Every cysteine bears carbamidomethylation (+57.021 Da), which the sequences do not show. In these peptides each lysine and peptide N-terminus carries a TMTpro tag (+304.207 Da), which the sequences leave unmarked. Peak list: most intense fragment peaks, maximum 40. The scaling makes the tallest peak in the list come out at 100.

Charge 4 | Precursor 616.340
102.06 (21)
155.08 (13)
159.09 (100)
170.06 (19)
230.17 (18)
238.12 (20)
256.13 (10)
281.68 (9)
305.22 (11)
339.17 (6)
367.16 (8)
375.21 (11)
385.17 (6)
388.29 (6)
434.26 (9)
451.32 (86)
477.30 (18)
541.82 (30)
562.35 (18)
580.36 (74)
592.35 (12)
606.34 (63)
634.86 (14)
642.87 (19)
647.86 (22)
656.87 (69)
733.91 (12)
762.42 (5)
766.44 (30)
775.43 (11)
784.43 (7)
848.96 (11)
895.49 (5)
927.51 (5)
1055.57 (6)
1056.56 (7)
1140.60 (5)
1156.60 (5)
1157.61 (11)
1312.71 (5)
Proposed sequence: ESKEETPGTEWEK
Est. probability: 99%
PTMs: only the fixed ones; Theoretical neutral mass: 2461.3158 Da; Cleavages seen: 10 of 12; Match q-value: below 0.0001; Protein's organism: Mus musculus
Assigned peaks: 451.32 = y1, 580.36 = y2, 766.44 = y3, 895.49 = y4, 434.26 = b1, 477.30 = b3++, 541.82 = b4++, 606.34 = b5++, 656.87 = b6++, 733.91 = b8++, 784.43 = b9++, 848.96 = b10++, 562.35 = y2-H2O, 281.68 = y2-H2O++, 375.21 = y3-NH3++, 647.86 = b6-H2O++, 775.43 = b9-H2O++, 155.08 = internal-PG, 238.12 = internal-TPG-H2O, 256.13 = internal-TPG, 385.17 = internal-ETPG, 102.06 = immonium E, 159.09 = immonium W, 305.22 = intact tag

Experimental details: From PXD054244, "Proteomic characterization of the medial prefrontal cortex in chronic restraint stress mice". Species sampled: Mus musculus. The sample: material: medial prefrontal cortex. Peptides were produced with trypsin as the protease. Instrument of acquisition: Orbitrap Fusion Lumos.